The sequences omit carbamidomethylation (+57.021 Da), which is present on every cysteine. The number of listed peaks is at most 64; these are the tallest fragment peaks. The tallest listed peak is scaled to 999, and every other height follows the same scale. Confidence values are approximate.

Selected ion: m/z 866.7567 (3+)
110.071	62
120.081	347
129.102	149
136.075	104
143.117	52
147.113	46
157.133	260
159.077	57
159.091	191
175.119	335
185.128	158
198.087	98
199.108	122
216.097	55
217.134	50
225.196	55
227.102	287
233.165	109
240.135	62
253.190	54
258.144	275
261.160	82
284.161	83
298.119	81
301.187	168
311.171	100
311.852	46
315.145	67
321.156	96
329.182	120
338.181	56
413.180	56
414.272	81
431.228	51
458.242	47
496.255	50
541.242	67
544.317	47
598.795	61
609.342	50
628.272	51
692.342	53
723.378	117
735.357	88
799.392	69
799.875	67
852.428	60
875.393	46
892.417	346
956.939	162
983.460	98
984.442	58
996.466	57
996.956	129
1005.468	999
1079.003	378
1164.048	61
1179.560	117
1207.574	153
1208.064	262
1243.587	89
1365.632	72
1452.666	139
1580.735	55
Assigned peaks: 1005.468 -> y16++, 1079.003 -> y17++, 120.081 -> immonium F, 892.417 -> y14++, 175.119 -> y1+, 227.102 -> PE internal, 258.144 -> SGL internal, 157.133 -> a2+, 159.091 -> immonium W, 301.187 -> a4+, 956.939 -> y15++, 185.128 -> b2+, 1207.574 -> y20++, 1452.666 -> y12-NH3+, 996.956 -> y16-NH3++, 199.108 -> PE-CO internal, 329.182 -> b4+, 723.378 -> y6+, 1179.560 -> y10-NH3+, 233.165 -> LF-CO internal, 136.075 -> immonium Y, 311.171 -> b4-H2O+, 983.460 -> y8+, 198.087 -> QS-H2O internal, 321.156 -> y2-NH3+, 735.357 -> y12++, 261.160 -> LF internal, 1365.632 -> y11-NH3+, 799.392 -> y13++, 541.242 -> PEWQ internal, 315.145 -> WQ internal, 240.135 -> SGL-H2O internal, 598.795 -> y10++, 1164.048 -> y19++, 852.428 -> y7+, 996.466 -> y16-H2O++, 159.077 -> AS internal, 338.181 -> y2+, 413.180 -> PEW internal, 1580.735 -> y13-NH3+, 216.097 -> QS internal, 628.272 -> PEWQS internal, 496.255 -> y4+, 609.342 -> y5+
Candidate: LASGLFPEWQSWGRMENLASYR
Confidence: 0.99
Molecular formula: C118H172N32O33S; Calculated mass: 2597.2485 Da; Precursor error: -0.1 ppm; Matched intensity: 82%; Bond coverage: 17 of 21; Precursor neutral mass: 2597.248 Da; Stretches of unproven order: L1-A2, S11-W12, G13-R14, A19-S20

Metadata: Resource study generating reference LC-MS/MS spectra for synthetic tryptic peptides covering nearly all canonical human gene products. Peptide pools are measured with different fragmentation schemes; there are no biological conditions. Conditions of this sample: run type: standard. The fragments were produced by HCD. No biological sample was used; the peptides were synthesised.